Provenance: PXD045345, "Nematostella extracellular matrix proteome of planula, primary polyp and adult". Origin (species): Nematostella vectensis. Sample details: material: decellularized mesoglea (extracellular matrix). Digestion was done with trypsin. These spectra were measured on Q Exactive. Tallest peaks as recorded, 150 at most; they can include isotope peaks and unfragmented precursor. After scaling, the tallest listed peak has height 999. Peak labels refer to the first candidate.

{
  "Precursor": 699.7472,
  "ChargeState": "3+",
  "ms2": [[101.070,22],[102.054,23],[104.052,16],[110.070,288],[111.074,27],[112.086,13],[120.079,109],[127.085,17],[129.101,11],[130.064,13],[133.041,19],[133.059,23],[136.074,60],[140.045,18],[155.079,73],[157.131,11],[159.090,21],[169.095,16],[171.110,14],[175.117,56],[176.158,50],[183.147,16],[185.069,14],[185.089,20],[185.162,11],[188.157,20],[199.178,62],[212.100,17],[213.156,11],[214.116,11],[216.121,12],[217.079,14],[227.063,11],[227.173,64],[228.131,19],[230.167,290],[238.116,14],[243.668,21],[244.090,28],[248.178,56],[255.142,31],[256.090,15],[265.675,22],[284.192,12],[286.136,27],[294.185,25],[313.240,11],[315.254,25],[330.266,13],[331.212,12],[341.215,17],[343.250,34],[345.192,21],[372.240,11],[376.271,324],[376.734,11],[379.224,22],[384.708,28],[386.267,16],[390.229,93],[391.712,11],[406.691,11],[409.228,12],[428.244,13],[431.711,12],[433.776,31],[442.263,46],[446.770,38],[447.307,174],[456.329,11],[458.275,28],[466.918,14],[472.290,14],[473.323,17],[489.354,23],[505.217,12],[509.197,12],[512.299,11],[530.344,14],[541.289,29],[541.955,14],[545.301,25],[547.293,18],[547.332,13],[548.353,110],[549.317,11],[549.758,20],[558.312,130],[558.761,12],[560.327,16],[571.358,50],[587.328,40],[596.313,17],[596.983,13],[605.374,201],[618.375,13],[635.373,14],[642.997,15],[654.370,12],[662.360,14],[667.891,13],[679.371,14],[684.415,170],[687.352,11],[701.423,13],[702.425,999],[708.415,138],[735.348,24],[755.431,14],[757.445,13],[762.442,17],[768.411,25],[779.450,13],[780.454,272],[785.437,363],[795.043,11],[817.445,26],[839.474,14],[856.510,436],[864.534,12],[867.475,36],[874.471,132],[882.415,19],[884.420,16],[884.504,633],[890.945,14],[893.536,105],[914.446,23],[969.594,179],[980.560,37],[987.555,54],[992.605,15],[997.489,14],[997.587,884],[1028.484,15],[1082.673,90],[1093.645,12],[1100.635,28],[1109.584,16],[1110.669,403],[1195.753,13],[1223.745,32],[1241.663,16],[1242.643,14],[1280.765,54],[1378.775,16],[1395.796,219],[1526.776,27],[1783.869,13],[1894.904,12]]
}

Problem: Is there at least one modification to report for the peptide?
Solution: Modified: yes (a TMT 6/10/11-plex tag on the N-terminus and a TMT 6/10/11-plex tag on K16).

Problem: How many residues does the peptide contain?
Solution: Peptide length = 16 residues.

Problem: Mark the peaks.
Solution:
376.271,y1
447.307,y2
548.353,y3
605.374,y4
702.425,y5
409.228,y6²⁺
874.471,y7
987.555,y8
1100.635,y9
386.267,b1
558.312,b3
785.437,b5
884.504,b6
997.587,b7
1110.669,b8
1223.745,b9
1280.765,b10
1395.796,b11
530.344,y3-H2O
265.675,y3-H2O²⁺
294.185,y4-H2O²⁺
684.415,y5-H2O
541.289,b3-NH3
654.370,b4-NH3
768.411,b5-NH3
384.708,b5-NH3²⁺
867.475,b6-NH3
980.560,b7-NH3
1093.645,b8-NH3
1378.775,b11-NH3
817.445,b14-NH3²⁺
757.445,a5
856.510,a6
969.594,a7
1082.673,a8
1195.753,a9
127.085,int PG-CO
155.079,int PG
171.110,int LG
185.162,int VL-CO
199.178,int LL-CO
213.156,int VL
214.116,int NV
227.173,int LL
228.131,int IN
284.192,int LLG
286.136,int GDI
112.086,imm(R-NH3)
230.167,cleaved tag

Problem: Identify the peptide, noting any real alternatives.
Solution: [TMT6plex]-RGDINVLLLGDPGTAK[TMT6plex]
Conf.: almost certain, 99%
Competing matches: n/a